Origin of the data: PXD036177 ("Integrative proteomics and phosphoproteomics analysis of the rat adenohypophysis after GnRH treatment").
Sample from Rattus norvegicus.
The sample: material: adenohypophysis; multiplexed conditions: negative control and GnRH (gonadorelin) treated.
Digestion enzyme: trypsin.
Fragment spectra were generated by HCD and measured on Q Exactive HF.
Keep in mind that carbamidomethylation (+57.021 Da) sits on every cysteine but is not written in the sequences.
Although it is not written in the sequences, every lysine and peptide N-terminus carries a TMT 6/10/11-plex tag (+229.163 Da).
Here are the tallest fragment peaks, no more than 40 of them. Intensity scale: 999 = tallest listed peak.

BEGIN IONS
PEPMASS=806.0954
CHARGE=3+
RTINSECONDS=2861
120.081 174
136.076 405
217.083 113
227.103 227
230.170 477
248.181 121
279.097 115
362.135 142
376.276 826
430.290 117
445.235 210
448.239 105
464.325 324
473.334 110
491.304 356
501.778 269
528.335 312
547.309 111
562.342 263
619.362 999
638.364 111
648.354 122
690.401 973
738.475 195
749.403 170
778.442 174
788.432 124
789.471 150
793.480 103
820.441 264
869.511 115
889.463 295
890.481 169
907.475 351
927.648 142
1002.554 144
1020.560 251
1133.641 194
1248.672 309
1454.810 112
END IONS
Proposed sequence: W[Dioxidation]VTTASLLDYDTVAGADK
Reliability: fairly confident
Chemical formula: C102[13C]8H172N22[15N]2O36
Precursor mass error: +2.8 ppm
Share of listed intensity explained: 68%
Bonds covered: 15 of 17
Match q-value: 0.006
Measured neutral mass: 2415.264 Da
Order not shown by the fragments: Y10-T12
Ions assigned: y1+ +K at 376.276, y2+ +D at 491.304, y3+ +A at 562.342, y4+ +G at 619.362, y5+ +A at 690.401, y6+ +V at 789.471, b1+ +W[Dioxidation] at 448.239, b2+ +V at 547.309, b3+ +T at 648.354, b4+ +T at 749.403, b5+ +A at 820.441, b6+ +S at 907.475, b7+ +L at 1020.560, b8+ +L at 1133.641, b9+ +D at 1248.672, b6-H2O+ at 889.463, b7-H2O+ at 1002.554, int(DT) at 217.083, int(DY) at 279.097, immonium Y at 136.076, cleaved tag at 230.170